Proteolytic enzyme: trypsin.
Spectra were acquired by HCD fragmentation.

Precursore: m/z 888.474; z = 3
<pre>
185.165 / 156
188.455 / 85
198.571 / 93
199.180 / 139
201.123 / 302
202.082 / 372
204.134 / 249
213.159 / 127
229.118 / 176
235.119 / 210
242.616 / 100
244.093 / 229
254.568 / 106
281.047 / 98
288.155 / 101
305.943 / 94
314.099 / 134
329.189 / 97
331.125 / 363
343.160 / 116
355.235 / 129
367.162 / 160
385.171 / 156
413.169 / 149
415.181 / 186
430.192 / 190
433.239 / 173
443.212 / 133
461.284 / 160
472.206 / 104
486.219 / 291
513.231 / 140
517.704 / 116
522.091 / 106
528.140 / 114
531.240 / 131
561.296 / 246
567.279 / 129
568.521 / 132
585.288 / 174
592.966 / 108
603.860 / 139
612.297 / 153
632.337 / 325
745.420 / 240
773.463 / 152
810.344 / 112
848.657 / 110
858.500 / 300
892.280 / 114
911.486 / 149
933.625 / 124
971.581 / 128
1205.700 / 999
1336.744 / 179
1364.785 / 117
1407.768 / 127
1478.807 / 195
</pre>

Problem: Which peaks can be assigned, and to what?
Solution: 1205.70 -> y13, 202.08 -> internal-SN, 331.13 -> internal-SNE, 632.34 -> y8, 201.12 -> b2, 858.50 -> y10, 204.13 -> y2, 561.30 -> y7, 745.42 -> y9, 244.09 -> internal-NE, 235.12 -> internal-PH, 1478.81 -> y16, 430.19 -> internal-SNEV, 415.18 -> internal-DDLA, 1336.74 -> y14, 229.12 -> internal-EV, 433.24 -> y5, 461.28 -> internal-PHLL, 185.17 -> internal-VI-CO, 385.17 -> b4-NH3, 612.30 -> b6-H2O, 911.49 -> y19++, 513.23 -> b5-H2O, 443.21 -> internal-IVDD, 531.24 -> b5, 355.24 -> internal-LIAG, 971.58 -> y11, 213.16 -> internal-VI, 1407.77 -> y15, 343.16 -> internal-NEV, 288.16 -> b3

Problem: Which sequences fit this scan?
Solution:
1. SISNEVIVDDLAAMPHLLIAGATGAGK: firm, 99%

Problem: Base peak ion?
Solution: The ion at m/z 1205.700 is y13, corresponding to the last 13 residues (PHLLIAGATGAGK), charge 1+.

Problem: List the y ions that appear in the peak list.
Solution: y2, y5, y7, y8, y9, y10, y11, y13, y14, y15, y16 and y19.